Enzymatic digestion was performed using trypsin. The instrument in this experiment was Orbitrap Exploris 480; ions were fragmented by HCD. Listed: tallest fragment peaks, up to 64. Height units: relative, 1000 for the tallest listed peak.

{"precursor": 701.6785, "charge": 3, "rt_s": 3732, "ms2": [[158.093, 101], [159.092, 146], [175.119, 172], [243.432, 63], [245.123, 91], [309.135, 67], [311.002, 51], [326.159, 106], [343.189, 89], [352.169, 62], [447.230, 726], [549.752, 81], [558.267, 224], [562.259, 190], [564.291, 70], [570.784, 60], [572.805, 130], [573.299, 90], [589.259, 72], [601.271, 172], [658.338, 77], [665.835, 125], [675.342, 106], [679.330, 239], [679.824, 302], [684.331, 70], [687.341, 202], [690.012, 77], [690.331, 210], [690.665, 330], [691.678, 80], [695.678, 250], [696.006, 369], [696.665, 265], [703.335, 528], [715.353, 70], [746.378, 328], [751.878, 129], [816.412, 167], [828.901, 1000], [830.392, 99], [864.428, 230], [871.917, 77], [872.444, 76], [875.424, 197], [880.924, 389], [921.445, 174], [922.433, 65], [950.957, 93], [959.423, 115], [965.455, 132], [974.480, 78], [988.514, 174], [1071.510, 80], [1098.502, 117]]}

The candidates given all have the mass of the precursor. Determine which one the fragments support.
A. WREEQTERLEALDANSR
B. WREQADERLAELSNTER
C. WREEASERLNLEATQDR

(A)
Matches among the b and y ions: 20 for A, 5 for B and 6 for C.

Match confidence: 99%
Explained peaks: 175.119 y1, 447.230 y4, 562.259 y5, 675.342 y6, 746.378 y7, 875.424 y8, 988.514 y9, 572.805 y10^2, 751.878 y13^2, 816.412 y14^2, 880.924 y15^2, 343.189 b2, 601.271 b4, 830.392 b6, 959.423 b7, 558.267 b8^2, 679.330 b10^2, 828.901 b13^2, 864.428 b14^2, 921.445 b15^2, 158.093 y1-NH3, 245.123 y2-NH3, 564.291 y10-NH3^2, 871.917 y15-H2O^2, 326.159 b2-NH3, 1098.502 b8-NH3, 549.752 b8-NH3^2, 695.678 p-H2O^3, 696.006 p-NH3^3, 159.092 W immonium